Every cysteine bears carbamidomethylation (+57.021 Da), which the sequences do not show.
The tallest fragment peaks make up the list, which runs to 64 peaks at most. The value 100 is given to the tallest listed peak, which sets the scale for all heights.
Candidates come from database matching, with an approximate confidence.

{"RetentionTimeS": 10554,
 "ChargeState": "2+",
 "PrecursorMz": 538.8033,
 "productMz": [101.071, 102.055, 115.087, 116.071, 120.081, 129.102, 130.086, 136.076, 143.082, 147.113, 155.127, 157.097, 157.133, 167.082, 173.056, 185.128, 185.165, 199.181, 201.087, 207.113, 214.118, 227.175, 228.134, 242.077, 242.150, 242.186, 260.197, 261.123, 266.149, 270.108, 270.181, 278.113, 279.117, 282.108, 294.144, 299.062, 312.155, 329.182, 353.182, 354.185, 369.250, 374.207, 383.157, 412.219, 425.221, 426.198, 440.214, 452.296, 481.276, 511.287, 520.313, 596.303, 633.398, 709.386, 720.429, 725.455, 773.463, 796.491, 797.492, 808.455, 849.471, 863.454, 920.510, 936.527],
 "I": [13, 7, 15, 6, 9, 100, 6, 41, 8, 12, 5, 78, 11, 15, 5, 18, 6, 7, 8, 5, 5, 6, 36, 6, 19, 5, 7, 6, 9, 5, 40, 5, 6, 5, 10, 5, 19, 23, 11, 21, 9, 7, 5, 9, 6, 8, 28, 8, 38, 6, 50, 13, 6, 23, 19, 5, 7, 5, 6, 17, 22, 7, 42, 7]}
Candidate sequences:
1. [Carbamyl]-IAESIPYLK	confident, 99%
PTMs: carbamylation on the N-terminus | Error: +0.6 ppm | Intensity explained: 50% | Taxon: Homo sapiens | Measured neutral mass: 1075.592 Da
Explained peaks:
102.055	imm E
129.102	a1
130.086	y1-NH3
136.076	imm Y
147.113	y1
157.097	b1
201.087	int(AE)
228.134	b2
242.186	y2-H2O
260.197	y2
261.123	int(PY)
329.182	a3
374.207	int(IPY)
426.198	b4-H2O
520.313	y4
633.398	y5
720.429	y6
849.471	y7
920.510	y8

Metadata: Origin (species): Homo sapiens. Sample details: material: cells; strain: 143B.TK- and its rho0 derivative (mixed); method: SILAC labelling, Q Exactive; silac mix: rho0 cells versus parental 143B.TK- cells. The enzyme used for digestion was trypsin. MS2 fragmentation method: HCD.